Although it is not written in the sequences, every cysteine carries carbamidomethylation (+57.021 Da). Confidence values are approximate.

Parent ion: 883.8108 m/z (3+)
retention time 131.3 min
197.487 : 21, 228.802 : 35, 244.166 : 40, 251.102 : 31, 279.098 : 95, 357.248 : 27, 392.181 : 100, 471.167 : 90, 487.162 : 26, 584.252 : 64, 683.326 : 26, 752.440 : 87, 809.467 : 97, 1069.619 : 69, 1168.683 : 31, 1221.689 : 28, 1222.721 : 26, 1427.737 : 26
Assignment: DYLYVAQDPKDQLLLSPAYVIPK (confidence 0.60); or none of these (confidence 0.40)
Fragment annotation:
- 244.166: y2
- 251.102: a2
- 279.098: b2
- 357.248: y3
- 392.181: b3

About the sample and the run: Taxonomy: Caenorhabditis elegans. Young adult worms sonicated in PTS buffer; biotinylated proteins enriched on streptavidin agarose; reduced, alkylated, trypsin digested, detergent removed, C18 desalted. Peptides were generated by digestion with trypsin. The instrument in this experiment was Q Exactive HF; ions were fragmented by HCD.